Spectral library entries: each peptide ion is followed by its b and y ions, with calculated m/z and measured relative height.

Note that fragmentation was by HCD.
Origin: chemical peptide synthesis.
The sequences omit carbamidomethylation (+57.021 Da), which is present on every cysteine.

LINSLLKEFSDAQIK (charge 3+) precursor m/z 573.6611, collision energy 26
BEGIN PEAKS
[147.113, 20] = y1
[227.175, 150] = b2
[260.197, 20] = y2
[341.218, 20] = b3
[428.250, 30] = b4
[459.293, 40] = y4
[533.282, 30] = y9^2
[573.332, 30] = b10^2
[574.320, 50] = y5
[589.824, 50] = y10^2
[646.366, 40] = y11^2
[661.352, 60] = y6
[689.882, 120] = y12^2
[746.904, 999] = y13^2
[803.446, 150] = y14^2
[808.420, 50] = y7
[911.556, 20] = b8
[937.463, 40] = y8
[1065.557, 30] = y9
[1178.642, 10] = y10
END PEAKS

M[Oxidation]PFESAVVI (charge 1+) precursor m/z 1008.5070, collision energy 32
BEGIN PEAKS
[245.095, 749] = b2
[392.164, 869] = b3
[521.206, 959] = b4
[608.238, 370] = b5
[679.276, 999] = b6
[778.344, 649] = b7
END PEAKS

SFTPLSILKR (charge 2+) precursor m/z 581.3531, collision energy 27
BEGIN PEAKS
[175.119, 50] = y1
[235.108, 460] = b2
[303.214, 20] = y2
[336.155, 260] = b3
[365.253, 20] = y6^2
[413.779, 999] = y7^2
[416.298, 40] = y3
[464.303, 689] = y8^2
[529.382, 40] = y4
[537.837, 30] = y9^2
[616.414, 180] = y5
[729.498, 80] = y6
[826.551, 859] = y7
[927.599, 190] = y8
END PEAKS

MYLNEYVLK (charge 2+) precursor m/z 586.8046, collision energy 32
BEGIN PEAKS
[147.113, 140] = y1
[260.197, 200] = y2
[295.111, 430] = b2
[359.265, 160] = y3
[408.195, 40] = b3
[522.329, 170] = y4
[651.371, 130] = y5
[765.414, 559] = y6
[878.498, 999] = y7
[1041.562, 390] = y8
END PEAKS

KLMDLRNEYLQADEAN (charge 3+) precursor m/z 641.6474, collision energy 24
BEGIN PEAKS
[133.061, 809] = y1
[204.098, 230] = y2
[242.186, 10] = b2
[333.140, 20] = y3
[448.167, 20] = y4
[488.254, 40] = b4
[500.766, 20] = b8^2
[519.205, 30] = y5
[582.298, 110] = b9^2
[638.840, 190] = b10^2
[702.869, 400] = b11^2
[738.387, 300] = b12^2
[775.858, 10] = y13^2
[795.901, 549] = b13^2
[860.422, 929] = b14^2
[895.941, 999] = b15^2
[1163.588, 20] = b9
[1276.672, 20] = b10
END PEAKS

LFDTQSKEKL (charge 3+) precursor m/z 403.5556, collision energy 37
BEGIN PEAKS
[132.102, 421] = y1
[260.197, 810] = y2
[261.160, 74] = b2
[302.687, 32] = y5^2
[389.239, 305] = y3
[417.240, 105] = y7^2
[474.753, 95] = y8^2
[517.334, 389] = y4
[548.288, 32] = y9^2
[604.366, 999] = y5
[732.425, 168] = y6
[833.473, 358] = y7
[948.500, 294] = y8
END PEAKS

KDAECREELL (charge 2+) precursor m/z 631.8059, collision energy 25
BEGIN PEAKS
[132.102, 40] = y1
[244.129, 130] = b2
[245.186, 80] = y2
[315.166, 30] = b3
[444.209, 50] = b4
[445.195, 30] = b7^2
[509.717, 360] = b8^2
[566.259, 999] = b9^2
[659.372, 20] = y5
[760.341, 10] = b6
[819.403, 80] = y6
[889.383, 20] = b7
[948.445, 40] = y7
[1018.426, 30] = b8
[1019.483, 150] = y8
[1134.510, 210] = y9
END PEAKS

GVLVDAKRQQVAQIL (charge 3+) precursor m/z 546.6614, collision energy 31
BEGIN PEAKS
[132.102, 819] = y1
[157.097, 200] = b2
[245.186, 220] = y2
[270.181, 549] = b3
[369.250, 110] = b4
[484.277, 50] = b5
[548.317, 50] = b10^2
[555.314, 140] = b6
[577.854, 20] = y10^2
[597.851, 100] = b11^2
[633.370, 310] = b12^2
[635.367, 20] = y11^2
[683.409, 150] = b7
[684.902, 80] = y12^2
[697.399, 999] = b13^2
[741.444, 180] = y13^2
[753.941, 280] = b14^2
[967.568, 20] = b9
[1095.627, 20] = b10
[1194.695, 20] = b11
[1393.791, 10] = b13
END PEAKS

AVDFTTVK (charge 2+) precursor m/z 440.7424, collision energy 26
BEGIN PEAKS
[147.113, 20] = y1
[171.113, 230] = b2
[246.181, 20] = y2
[286.140, 40] = b3
[347.229, 30] = y3
[405.224, 30] = y7^2
[448.277, 40] = y4
[595.345, 120] = y5
[710.372, 999] = y6
[809.440, 60] = y7
END PEAKS

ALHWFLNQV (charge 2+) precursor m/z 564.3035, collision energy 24
BEGIN PEAKS
[118.086, 140] = y1
[185.128, 10] = b2
[246.145, 370] = y2
[322.187, 180] = b3
[360.188, 240] = y3
[384.713, 70] = b6^2
[441.735, 360] = b7^2
[473.272, 60] = y4
[505.764, 989] = b8^2
[508.267, 180] = b4
[620.340, 20] = y5
[655.335, 490] = b5
[768.419, 999] = b6
[806.420, 40] = y6
[882.462, 809] = b7
[943.478, 20] = y7
[1010.521, 400] = b8
END PEAKS

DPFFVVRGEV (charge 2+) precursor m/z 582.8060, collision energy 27
BEGIN PEAKS
[118.086, 60] = y1
[213.087, 370] = b2
[304.150, 30] = y3
[360.155, 669] = b3
[403.232, 10] = y7^2
[431.235, 30] = b7^2
[460.251, 210] = y4
[476.766, 120] = y8^2
[507.224, 300] = b4
[524.267, 150] = b9^2
[525.293, 260] = y9^2
[559.320, 500] = y5
[606.292, 180] = b5
[658.388, 999] = y6
[705.361, 40] = b6
[805.457, 899] = y7
[861.462, 50] = b7
[918.483, 20] = b8
[952.525, 340] = y8
[1047.526, 50] = b9
END PEAKS